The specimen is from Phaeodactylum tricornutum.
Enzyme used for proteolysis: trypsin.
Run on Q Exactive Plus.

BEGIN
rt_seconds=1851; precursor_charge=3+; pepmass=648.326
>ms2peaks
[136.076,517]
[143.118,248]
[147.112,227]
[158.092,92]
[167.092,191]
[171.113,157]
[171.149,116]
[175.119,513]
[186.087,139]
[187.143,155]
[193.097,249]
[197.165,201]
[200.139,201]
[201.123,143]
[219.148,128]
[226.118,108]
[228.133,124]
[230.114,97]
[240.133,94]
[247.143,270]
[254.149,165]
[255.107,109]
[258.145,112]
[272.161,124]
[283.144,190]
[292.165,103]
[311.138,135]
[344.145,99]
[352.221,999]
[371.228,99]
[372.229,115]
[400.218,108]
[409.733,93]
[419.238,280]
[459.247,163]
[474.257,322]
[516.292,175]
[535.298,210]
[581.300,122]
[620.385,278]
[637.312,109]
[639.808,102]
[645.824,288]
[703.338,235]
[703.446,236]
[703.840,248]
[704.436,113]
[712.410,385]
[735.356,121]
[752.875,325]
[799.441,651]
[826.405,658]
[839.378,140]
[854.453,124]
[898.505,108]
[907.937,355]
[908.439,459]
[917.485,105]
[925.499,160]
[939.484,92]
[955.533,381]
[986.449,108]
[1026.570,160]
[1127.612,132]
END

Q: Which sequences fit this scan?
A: KYFVDEVDEDKRPFR
How sure: very high

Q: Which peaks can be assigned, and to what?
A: 136.076 is imm(Y), 158.092 is y1-NH3, 175.119 is y1, 292.165 is b2, 344.145 is VDE internal, 352.221 is y5^2+, 409.733 is y6^2+, 419.238 is y3, 474.257 is y7^2+, 581.300 is y9^2+, 637.312 is y10-NH3^2+, 645.824 is y10^2+, 703.338 is y11^2+, 703.840 is y11^2+ iso1, 752.875 is y12^2+, 826.405 is y13^2+, 907.937 is y14^2+, 908.439 is y14^2+ iso1